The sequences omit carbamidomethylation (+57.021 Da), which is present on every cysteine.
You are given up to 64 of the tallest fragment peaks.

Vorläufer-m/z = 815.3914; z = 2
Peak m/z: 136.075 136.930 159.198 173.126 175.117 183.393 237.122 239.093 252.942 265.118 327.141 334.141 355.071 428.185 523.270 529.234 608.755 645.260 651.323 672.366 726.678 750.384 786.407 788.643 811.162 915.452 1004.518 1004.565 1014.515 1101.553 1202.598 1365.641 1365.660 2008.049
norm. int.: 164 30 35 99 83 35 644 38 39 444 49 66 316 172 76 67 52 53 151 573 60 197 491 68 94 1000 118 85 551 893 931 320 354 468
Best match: TYYTSVENPSEALR
Assignment confidence: 0.99
Runners-up: none in contention
Chemical formula: C71H108N18O26
Theoretical neutral mass: 1628.7682 Da
Precursor mass error: +0.0 ppm
Protein match: V-type proton ATPase subunit S1 (VhaAC45, Q7JR49)
Position in protein: 90-103
Matched peaks: 915.452 [y8], 1202.598 [y11], 1101.553 [y10], 237.122 [a2], 672.366 [y6], 1014.515 [y9], 786.407 [y7], 265.118 [b2], 1365.660 [y12], 428.185 [b3], 136.075 [immonium Y], 175.117 [y1], 529.234 [b4]

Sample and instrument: The origin of the sample is Drosophila melanogaster. Conditions of this sample: strain: S2 cells; material: nuclear extract; extract: immunoprecipitation eluate. Digestion enzyme: trypsin. Mass spectrometer used: Orbitrap Fusion Lumos.